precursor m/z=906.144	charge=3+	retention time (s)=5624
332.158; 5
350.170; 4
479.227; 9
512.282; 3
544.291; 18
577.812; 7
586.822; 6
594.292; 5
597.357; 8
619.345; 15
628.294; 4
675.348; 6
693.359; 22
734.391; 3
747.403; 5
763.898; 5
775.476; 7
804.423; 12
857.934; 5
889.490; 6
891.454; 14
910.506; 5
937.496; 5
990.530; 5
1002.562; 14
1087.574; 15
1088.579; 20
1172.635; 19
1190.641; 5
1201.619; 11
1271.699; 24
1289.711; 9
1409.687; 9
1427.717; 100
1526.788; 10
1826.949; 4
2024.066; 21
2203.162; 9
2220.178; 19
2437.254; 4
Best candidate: VYSFPVPVLSTVPENPVSGQPFEVK, firm, 99%
Theoretical neutral mass: 2715.4160 Da
Backbone bonds with an ion: 14 of 24
Source protein: Uncharacterized protein isoform X1 (LOC106560505, A0ABM3CBG6)
Position in protein: 109-133
Observed mass: 2715.410 Da
Ion assignments:
ion	m/z
b3-H2O+	332.158
b3+	350.170
b4-H2O+	479.227
y10++	544.291
b5+	594.292
int PVLSTV	597.357
y5+	619.345
b6-H2O+	675.348
b6+	693.359
y6+	747.403
y14++	763.898
y7+	804.423
y16++	857.934
y8+	891.454
y9+	990.530
b9+	1002.562
y10+	1087.574
y10+ 13C	1088.579
b11-H2O+	1172.635
b11+	1190.641
y11+	1201.619
b12-H2O+	1271.699
b12+	1289.711
y13+	1427.717
y14+	1526.788
y19+	2024.066
y21-NH3+	2203.162
y21+	2220.178
y23-NH3+	2437.254

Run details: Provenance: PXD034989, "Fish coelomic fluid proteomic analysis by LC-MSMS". For digestion, trypsin was used. MS used: timsTOF Pro.